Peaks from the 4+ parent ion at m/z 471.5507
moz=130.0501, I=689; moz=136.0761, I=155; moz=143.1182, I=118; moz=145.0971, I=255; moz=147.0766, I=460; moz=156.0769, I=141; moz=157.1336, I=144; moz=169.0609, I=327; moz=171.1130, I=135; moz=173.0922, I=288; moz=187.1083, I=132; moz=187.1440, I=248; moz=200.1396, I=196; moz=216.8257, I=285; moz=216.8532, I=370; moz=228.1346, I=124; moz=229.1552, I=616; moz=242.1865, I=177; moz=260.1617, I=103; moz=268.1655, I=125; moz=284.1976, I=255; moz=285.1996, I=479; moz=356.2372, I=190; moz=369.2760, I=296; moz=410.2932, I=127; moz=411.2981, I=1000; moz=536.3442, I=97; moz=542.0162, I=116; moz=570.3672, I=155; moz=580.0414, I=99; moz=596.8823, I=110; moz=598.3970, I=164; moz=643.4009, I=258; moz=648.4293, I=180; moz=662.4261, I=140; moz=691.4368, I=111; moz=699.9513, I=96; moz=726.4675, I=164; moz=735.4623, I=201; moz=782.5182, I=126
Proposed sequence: ATLKAISIRLKSVKNIQ (probable)
Formula: C84H155N25O23 | Calculated monoisotopic mass: 1882.1728 Da | Bond coverage: 7 of 16 | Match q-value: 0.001 | Protein: ATP synthase subunit gamma (HERILL_LOCUS341, A0A7R8UA68) | Residues: 2-18 | Neutral mass: 1882.174 Da
Peak annotations: 130.0501 is y1-NH3 | 145.0971 is a2 | 147.0766 is y1 | 173.0922 is b2 | 260.1617 is y2 | 268.1655 is b3-H2O | 542.0162 is b15 3+ | 598.3970 is b6 | 643.4009 is y11 2+ | 691.4368 is b13 2+ | 699.9513 is y12 2+ | 726.4675 is y13-H2O 2+ | 735.4623 is y13 2+

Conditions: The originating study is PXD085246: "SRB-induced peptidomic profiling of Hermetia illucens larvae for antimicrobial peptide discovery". Biological source: Hermetia illucens. Conditions of this sample: material: whole larvae; time: fifth-instar larvae, 24 h after challenge; treatment: untreated control; extract: 8 M urea lysate, ultrafiltration filtrate (peptides). There was no protease digestion in this experiment. Instrument: Q Exactive HF-X (fragmentation by HCD).